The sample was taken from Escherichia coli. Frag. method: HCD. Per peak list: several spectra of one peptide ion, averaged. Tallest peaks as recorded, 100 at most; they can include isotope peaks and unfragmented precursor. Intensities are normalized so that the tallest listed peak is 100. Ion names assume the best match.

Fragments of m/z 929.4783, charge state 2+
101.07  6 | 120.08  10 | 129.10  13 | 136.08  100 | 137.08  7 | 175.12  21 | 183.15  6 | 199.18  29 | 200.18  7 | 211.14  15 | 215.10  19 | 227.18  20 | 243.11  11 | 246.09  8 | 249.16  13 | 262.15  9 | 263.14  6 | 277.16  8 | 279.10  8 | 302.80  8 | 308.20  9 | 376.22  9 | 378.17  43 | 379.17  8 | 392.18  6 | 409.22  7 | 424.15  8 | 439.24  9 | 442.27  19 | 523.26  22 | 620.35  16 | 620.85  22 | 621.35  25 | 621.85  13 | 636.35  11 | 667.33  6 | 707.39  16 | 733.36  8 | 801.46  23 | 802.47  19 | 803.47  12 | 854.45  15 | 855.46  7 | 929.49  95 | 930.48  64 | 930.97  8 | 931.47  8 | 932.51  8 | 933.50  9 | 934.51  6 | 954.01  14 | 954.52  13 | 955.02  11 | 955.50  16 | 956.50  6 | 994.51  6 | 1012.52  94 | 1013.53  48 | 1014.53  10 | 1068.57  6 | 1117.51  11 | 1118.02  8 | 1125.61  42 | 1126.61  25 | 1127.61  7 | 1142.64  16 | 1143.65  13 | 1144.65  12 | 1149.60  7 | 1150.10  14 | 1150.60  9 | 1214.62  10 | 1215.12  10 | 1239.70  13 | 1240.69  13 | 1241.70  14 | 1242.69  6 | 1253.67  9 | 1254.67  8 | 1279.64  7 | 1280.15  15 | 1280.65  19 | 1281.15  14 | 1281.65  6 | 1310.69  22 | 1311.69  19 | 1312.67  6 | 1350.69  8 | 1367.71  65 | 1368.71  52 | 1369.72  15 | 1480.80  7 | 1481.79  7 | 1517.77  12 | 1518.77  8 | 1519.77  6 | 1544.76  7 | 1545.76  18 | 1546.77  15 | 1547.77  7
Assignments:
ion	m/z
imm(Q)	101.07
imm(F)	120.08
imm(Y)	136.08
imm(Y) M+1	137.08
y_1+	175.12
b_2+	215.10
internal GGQ	243.11
internal YL-CO	249.16
y_2+	262.15
internal YL	277.16
internal DY	279.10
b_3+	378.17
b_3+ M+1	379.17
internal DYL	392.18
y_3+	409.22
y_4+	523.26
y_5+	636.35
y_6+	707.39
b_7+	733.36
y_7+	854.45
y_7+ M+1	855.46
p++	929.49
y_8+	955.50
y_8+ M+1	956.50
y_9-H2O+	994.51
y_9+	1012.52
y_9+ M+1	1013.53
y_9+ M+2	1014.53
y_10+	1125.61
y_10+ M+1	1126.61
y_10+ M+2	1127.61
y_11+	1253.67
y_11+ M+1	1254.67
y_12+	1310.69
y_12+ M+1	1311.69
y_12+ M+2	1312.67
y_13-NH3+	1350.69
y_13+	1367.71
y_13+ M+1	1368.71
y_13+ M+2	1369.72
y_14+	1480.80
y_14+ M+1	1481.79
Candidates:
1) VDYLGGQIGTFAINFSR (confidence 0.99)
Modifications: none | Elemental formula: C85H128N22O25 | Monoisotopic mass: 1856.9421 Da | Stretches of unproven order: V1-D2